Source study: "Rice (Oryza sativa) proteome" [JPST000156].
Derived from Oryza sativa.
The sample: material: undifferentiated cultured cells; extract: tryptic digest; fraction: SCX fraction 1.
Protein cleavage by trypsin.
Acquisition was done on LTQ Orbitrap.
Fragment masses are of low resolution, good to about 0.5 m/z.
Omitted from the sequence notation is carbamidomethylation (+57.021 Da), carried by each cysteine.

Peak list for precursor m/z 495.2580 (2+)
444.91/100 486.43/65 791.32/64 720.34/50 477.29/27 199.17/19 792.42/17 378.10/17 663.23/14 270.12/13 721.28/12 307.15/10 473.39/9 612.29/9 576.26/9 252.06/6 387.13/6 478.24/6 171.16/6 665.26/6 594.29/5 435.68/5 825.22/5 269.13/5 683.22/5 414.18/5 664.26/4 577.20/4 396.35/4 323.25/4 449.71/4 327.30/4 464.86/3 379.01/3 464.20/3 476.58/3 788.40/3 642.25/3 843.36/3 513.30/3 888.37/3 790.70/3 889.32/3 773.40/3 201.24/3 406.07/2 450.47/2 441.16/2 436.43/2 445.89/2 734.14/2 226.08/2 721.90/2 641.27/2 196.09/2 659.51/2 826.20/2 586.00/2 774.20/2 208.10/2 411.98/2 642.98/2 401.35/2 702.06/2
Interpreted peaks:
307.15 y2
378.10 y3
477.29 y4
576.26 y5
663.23 y6
720.34 y7
791.32 y8
888.37 y9
444.91 y9++
199.17 b2
270.12 b3
414.18 b5
513.30 b6
612.29 b7
843.36 b9
773.40 y8-H2O
252.06 b3-H2O
594.29 b7-H2O
665.26 b8-H2O
171.16 a2
486.43 precursor-H2O++
379.01 y3 isotope
478.24 y4 isotope
577.20 y5 isotope
664.26 y6 isotope
721.28 y7 isotope
792.42 y8 isotope
Top hit: TPAGSVVACK
Confidence in the match: high, 99%
Competing matches: -
Mods: only the fixed ones
Formula: C41H72N12O14S
Calculated mass: 988.5012 Da
Mass error: +0.3 ppm
Explained intensity: 82%
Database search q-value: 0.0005
From protein: Os01g0839900 protein (Os01g0839900, A0A8J8Y991)
Position in protein: 173-182
Order not shown by the fragments: none